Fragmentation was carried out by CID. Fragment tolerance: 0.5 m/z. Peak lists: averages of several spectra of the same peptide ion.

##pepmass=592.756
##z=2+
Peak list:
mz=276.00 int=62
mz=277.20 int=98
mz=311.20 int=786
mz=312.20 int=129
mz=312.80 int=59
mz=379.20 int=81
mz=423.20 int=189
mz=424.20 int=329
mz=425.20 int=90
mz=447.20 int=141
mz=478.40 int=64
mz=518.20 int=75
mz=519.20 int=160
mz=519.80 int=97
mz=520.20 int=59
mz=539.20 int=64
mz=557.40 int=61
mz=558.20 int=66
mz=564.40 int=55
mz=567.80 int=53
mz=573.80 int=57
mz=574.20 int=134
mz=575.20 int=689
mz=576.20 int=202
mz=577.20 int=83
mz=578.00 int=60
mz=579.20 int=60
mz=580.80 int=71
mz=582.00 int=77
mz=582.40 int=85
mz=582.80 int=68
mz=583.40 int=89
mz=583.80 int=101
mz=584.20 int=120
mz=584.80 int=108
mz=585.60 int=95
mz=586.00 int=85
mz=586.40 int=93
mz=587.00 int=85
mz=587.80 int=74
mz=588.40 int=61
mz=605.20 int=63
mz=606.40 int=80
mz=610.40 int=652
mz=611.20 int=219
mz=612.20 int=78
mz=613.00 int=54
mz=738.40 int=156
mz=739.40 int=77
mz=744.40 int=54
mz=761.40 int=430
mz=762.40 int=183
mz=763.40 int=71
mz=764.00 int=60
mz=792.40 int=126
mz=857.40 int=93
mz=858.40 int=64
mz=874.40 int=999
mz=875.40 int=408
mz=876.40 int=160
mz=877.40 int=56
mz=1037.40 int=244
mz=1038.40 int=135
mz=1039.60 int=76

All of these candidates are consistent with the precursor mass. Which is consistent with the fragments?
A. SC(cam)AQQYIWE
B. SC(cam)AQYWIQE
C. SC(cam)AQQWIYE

SC(cam)AQQWIYE, labeled C.

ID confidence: firm
Marked peaks: 311.20 = y2, 424.20 = y3, 610.40 = y4, 738.40 = y5, 447.20 = b4, 575.20 = b5, 761.40 = b6, 874.40 = b7, 1037.40 = b8, 558.20 = b5-NH3, 744.40 = b6-NH3, 857.40 = b7-NH3, 583.80 = p-H2O(2+), 425.20 = y3 iso1, 576.20 = b5 iso1, 739.40 = y5 iso1, 762.40 = b6 iso1, 858.40 = b7-NH3 iso1, 875.40 = b7 iso1, 1038.40 = b8 iso1